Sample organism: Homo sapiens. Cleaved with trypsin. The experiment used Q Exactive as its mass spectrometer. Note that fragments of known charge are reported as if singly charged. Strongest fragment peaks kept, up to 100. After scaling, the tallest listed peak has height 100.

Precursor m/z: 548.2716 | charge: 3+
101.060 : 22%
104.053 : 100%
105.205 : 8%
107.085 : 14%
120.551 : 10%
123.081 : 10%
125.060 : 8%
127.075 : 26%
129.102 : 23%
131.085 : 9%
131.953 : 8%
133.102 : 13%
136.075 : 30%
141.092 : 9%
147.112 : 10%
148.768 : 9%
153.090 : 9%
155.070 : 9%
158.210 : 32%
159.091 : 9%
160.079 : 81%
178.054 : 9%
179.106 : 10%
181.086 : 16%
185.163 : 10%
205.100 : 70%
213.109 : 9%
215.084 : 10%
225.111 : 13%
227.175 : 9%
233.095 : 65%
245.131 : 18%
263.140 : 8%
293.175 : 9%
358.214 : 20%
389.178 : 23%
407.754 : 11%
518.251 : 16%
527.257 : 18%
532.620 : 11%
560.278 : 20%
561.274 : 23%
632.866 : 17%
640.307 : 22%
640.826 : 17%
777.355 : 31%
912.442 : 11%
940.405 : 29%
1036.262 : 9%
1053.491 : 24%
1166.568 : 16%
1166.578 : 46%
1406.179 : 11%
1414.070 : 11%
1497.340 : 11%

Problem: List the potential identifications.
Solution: MTMLLLYHSTMSSK, very strong, 99%

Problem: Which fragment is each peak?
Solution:
m/z 104.053: imm M
m/z 129.102: y(1)-H2O
m/z 136.075: imm Y
m/z 147.112: y(1)
m/z 205.100: a(2)
m/z 215.084: b(2)-H2O
m/z 227.175: LL internal
m/z 233.095: b(2)
m/z 245.131: ML internal
m/z 358.214: MLL internal
m/z 389.178: y(7)^2
m/z 518.251: y(9)-H2O^2
m/z 527.257: y(9)^2
m/z 640.307: y(6)
m/z 777.355: y(7)
m/z 940.405: y(8)
m/z 1053.491: y(9)
m/z 1166.578: y(10)